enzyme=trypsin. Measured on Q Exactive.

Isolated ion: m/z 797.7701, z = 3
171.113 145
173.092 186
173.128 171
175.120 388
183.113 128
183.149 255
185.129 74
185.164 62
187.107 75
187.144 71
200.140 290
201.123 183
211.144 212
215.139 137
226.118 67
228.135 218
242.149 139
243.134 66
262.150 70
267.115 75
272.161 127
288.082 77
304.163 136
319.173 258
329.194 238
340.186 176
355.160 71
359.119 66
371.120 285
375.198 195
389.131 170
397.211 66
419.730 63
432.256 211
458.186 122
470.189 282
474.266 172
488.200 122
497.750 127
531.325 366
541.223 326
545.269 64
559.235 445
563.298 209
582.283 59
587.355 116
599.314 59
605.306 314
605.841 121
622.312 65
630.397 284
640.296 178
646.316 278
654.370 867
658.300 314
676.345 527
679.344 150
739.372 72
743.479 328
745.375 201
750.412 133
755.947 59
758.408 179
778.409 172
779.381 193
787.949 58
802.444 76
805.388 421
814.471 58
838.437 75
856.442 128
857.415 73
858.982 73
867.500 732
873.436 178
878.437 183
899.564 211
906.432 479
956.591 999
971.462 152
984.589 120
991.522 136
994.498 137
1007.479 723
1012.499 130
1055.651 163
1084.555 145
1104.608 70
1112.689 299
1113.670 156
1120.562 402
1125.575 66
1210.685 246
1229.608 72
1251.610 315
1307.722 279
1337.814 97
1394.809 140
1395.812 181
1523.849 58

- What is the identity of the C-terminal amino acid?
  Arginine [R].

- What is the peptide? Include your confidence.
  DGDTVAVPLEGPQGVGGVLVVLGSR
Match confidence: very strong, 99%
Other possibilities: none

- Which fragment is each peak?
  175.120: y1
262.150: y2
272.161: int TVA
288.082: b3
319.173: y3
340.186: int PLE
371.120: b4-H2O
389.131: b4
397.211: int PLEG
432.256: y4
470.189: b5-H2O
488.200: b5
531.325: y5
541.223: b6-H2O
559.235: b6
630.397: y6
640.296: b7-H2O
658.300: b7
743.479: y7
858.982: y18-NH3(2+)
867.500: y18(2+)
899.564: y9
956.591: y10
1055.651: y11
1112.689: y12
1394.809: y15
1395.812: y15 iso1
1523.849: y16

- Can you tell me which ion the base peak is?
  That's y10 at m/z 956.591, in other words the last 10 residues (GGVLVVLGSR), charge 1+.

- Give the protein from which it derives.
  histidine kinase (MXAN_3290, Q1D784), residues 90 to 114.

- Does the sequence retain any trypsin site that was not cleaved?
  None.